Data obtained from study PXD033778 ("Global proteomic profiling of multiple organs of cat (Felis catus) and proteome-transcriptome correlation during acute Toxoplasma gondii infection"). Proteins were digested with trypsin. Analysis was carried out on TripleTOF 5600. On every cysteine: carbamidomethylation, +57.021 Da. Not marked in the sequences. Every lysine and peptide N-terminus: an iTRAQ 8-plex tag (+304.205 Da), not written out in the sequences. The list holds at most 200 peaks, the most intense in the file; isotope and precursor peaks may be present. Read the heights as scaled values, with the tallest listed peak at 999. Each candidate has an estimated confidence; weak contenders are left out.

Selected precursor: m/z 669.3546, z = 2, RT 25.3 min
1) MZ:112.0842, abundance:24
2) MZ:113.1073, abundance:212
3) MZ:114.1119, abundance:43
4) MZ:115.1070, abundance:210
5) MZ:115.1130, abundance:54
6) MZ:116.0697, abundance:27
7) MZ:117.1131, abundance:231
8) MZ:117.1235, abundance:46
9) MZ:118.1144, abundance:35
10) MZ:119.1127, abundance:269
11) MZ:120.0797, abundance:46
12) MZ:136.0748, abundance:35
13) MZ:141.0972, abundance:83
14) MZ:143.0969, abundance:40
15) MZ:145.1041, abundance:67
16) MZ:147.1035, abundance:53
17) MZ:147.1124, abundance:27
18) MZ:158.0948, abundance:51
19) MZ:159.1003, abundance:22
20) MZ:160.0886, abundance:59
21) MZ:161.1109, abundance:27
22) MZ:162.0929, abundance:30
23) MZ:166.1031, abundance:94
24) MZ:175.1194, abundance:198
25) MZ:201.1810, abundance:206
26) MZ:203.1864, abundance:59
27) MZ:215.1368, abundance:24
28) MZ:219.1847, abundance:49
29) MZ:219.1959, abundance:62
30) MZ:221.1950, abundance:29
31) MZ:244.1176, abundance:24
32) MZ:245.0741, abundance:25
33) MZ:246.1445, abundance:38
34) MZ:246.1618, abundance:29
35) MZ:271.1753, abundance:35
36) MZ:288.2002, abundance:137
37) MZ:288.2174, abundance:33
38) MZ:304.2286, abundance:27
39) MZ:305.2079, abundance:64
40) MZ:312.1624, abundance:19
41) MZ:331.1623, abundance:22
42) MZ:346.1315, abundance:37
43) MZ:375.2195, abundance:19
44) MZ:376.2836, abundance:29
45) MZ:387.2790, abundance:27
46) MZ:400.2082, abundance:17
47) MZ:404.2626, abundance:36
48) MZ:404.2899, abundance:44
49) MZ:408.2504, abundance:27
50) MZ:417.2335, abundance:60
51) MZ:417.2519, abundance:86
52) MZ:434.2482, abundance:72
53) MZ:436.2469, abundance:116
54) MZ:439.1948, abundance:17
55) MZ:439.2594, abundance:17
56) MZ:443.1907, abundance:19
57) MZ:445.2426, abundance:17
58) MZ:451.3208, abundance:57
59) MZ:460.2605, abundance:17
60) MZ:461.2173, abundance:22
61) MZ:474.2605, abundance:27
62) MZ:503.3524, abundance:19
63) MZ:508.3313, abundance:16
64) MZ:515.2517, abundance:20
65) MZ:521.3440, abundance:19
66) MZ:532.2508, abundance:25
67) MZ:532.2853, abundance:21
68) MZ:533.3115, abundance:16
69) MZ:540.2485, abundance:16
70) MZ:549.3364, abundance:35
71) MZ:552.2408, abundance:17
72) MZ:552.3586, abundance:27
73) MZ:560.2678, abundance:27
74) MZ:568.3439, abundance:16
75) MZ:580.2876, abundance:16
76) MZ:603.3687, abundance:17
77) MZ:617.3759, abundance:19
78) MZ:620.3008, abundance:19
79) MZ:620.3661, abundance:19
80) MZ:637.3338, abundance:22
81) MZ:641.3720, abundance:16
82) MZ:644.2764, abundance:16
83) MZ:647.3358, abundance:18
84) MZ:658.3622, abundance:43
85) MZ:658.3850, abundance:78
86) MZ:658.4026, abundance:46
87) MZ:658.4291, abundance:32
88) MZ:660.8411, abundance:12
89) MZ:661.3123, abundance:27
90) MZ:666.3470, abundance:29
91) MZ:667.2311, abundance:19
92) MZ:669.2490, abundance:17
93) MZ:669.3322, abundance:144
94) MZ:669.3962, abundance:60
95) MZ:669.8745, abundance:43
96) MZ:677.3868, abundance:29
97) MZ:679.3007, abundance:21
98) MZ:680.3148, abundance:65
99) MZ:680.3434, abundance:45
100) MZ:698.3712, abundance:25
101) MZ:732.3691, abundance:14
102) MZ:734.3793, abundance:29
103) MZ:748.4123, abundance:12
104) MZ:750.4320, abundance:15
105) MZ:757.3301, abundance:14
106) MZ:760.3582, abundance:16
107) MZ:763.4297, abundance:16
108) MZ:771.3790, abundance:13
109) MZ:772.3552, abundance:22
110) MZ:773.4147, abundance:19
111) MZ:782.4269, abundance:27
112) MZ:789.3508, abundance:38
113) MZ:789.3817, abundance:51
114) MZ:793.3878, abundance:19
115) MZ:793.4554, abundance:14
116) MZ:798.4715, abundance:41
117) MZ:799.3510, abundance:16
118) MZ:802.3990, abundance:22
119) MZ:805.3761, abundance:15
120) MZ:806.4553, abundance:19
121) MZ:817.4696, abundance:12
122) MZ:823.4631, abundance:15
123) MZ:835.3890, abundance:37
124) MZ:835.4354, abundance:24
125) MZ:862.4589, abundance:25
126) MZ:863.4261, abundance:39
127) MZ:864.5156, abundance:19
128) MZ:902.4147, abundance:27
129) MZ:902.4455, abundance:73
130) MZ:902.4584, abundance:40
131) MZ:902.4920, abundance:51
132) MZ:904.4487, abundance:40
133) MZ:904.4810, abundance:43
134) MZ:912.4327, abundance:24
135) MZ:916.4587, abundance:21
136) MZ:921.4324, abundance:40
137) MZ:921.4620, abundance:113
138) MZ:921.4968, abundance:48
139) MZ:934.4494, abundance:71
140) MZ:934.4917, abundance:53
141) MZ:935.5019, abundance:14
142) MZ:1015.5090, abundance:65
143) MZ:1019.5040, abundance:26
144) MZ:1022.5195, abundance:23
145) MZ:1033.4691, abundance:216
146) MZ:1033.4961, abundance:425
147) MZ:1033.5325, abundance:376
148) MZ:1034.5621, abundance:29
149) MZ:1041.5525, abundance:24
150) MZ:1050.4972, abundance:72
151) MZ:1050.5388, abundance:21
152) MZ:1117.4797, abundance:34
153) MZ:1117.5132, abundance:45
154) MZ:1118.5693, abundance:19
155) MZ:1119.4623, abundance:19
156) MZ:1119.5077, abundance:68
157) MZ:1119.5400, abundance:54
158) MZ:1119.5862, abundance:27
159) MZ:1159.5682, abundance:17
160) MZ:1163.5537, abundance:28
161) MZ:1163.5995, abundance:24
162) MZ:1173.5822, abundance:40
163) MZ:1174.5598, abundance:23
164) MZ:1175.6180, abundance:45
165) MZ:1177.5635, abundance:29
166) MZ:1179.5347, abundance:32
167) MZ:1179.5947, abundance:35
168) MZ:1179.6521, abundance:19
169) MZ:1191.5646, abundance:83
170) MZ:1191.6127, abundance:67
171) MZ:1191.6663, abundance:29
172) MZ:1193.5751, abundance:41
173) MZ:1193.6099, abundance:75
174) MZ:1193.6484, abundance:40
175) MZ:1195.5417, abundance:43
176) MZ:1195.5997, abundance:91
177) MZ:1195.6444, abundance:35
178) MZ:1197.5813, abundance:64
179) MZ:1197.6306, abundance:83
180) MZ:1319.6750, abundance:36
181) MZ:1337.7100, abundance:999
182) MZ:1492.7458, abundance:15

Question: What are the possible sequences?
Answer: {"MLQEDELR": "99%"}

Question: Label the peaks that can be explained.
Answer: 119.1127: reporter ion, 117.1131: reporter ion, 1033.4691: b6-NH3, 113.1073: reporter ion, 115.1070: reporter ion, 175.1194: y1, 288.2002: y2, 436.2469: b1, 921.4620: b5, 417.2519: y3, 1050.4972: b6, 115.1130: reporter ion, 789.3817: y6, 158.0948: y1-NH3, 114.1119: reporter ion, 902.4584: y7, 904.4487: b5-NH3, 118.1144: reporter ion, 271.1753: y2-NH3, 549.3364: b2, 677.3868: b3, 408.2504: a1, 661.3123: y5, 1163.5995: b7, 331.1623: y5²⁺, 772.3552: y6-NH3, 515.2517: y4-NH3, 521.3440: a2, 644.2764: y5-NH3, 660.8411: prec-NH3²⁺

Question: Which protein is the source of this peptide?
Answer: ADP ribosylation factor 5 (ARF5, A0ABI7WVU2), residues 192 to 199.

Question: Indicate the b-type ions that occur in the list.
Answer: b1, b2, b3, b5, b6 and b7.

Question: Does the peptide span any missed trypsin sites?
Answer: No.

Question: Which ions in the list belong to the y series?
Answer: y1, y2, y3, y5, y6 and y7.